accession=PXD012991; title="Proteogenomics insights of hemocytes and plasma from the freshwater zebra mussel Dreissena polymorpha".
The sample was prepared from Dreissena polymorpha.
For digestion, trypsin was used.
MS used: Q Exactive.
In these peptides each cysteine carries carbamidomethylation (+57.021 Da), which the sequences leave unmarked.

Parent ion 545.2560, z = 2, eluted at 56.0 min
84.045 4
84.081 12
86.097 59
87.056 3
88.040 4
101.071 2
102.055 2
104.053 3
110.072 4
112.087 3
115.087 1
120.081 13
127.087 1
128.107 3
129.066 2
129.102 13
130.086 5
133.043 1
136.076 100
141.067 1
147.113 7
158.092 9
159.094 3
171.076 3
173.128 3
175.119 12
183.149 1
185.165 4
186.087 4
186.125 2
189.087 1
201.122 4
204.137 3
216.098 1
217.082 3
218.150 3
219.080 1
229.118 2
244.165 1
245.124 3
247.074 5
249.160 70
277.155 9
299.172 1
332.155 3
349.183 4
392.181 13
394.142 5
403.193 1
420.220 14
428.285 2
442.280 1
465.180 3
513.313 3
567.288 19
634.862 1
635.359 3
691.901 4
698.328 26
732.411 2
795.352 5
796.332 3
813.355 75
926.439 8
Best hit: YIDMFASSR
Confidence in the match: confident
Modifications: none | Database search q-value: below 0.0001 | Precursor neutral mass: 1088.497 Da
Explained peaks:
* 175.119 = y1+
* 349.183 = y3+
* 420.220 = y4+
* 567.288 = y5+
* 698.328 = y6+
* 813.355 = y7+
* 926.439 = y8+
* 277.155 = b2+
* 392.181 = b3+
* 158.092 = y1-NH3+
* 245.124 = y2-NH3+
* 332.155 = y3-NH3+
* 403.193 = y4-NH3+
* 795.352 = y7-H2O+
* 796.332 = y7-NH3+
* 249.160 = a2+
* 201.122 = int ID-CO
* 219.080 = int DM-CO
* 229.118 = int ID
* 247.074 = int DM
* 394.142 = int DMF
* 465.180 = int DMFA
* 86.097 = L/I immonium
* 88.040 = D immonium
* 104.053 = M immonium
* 112.087 = R-NH3 immonium
* 120.081 = F immonium
* 136.076 = Y immonium
* 159.094 = y1-NH3+ 13C